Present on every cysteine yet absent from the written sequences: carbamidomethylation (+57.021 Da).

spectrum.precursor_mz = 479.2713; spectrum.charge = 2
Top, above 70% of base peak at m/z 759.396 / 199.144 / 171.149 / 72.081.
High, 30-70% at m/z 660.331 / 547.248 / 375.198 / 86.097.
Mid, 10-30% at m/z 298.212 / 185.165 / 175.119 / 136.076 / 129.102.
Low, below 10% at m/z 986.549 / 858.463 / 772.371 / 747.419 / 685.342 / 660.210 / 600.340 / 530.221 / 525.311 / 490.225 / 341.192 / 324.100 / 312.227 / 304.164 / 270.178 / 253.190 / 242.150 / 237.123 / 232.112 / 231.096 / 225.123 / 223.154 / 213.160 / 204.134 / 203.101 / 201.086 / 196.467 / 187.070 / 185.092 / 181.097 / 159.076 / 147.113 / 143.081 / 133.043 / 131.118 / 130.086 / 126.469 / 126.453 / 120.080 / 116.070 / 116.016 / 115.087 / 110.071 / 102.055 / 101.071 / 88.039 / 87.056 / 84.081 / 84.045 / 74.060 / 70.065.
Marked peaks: a2 at 171.15; b2 at 199.14; y7 at 759.40; immonium V at 72.08; y5 at 547.25; y6 at 660.33; immonium L/I at 86.10; y3 at 375.20; b3 at 298.21; internal-VL-CO at 185.17; y1 at 175.12; internal-VL at 213.16; y4 at 490.23; immonium E at 102.06; y8 at 858.46; immonium E-H2O at 84.05; immonium D at 88.04; y5-NH3 at 530.22; internal-DA-CO at 159.08; internal-AE at 201.09; internal-VVL at 312.23; y2 at 304.16; internal-DA at 187.07
Call: VVVLGDAER
Est. probability: 0.99
Modified residues: none
Chemical formula: C41H72N12O14
Calculated monoisotopic mass: 956.5291 Da
Precursor error: -1.1 ppm
Intensity explained: 81%
Bonds covered: 8 of 8
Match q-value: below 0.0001
From protein: alpha-glucosidase (SMACR_08660, A0A8S8ZKC9)
Residues: 845-853
Organism: Sordaria macrospora
Residues whose order the peaks leave open: none
Apparently also in the isolation window: LQYCVSCAIHGK [z=3] - y1 at 147.11; y2 at 204.13; b2 at 242.15; y3 at 341.19; y5 at 525.31; y6 at 685.34; y7 at 772.37

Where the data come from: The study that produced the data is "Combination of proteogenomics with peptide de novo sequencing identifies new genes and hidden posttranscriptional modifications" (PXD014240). The sample under study is from Sordaria macrospora. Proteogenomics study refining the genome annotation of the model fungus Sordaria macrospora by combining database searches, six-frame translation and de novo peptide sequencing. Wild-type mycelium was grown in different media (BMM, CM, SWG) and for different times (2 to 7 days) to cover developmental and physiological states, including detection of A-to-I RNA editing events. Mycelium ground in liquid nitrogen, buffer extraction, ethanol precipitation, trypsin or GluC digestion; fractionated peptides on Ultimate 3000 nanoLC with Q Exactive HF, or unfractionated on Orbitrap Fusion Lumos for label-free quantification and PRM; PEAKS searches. The sample: strain: R19027 (wild type); genotype: wild type; genome: PRJNA391581; material: mycelium; time: 7 days; medium: BMM liquid medium; method: trypsin digestion, pH 8. Proteolytic enzyme: trypsin.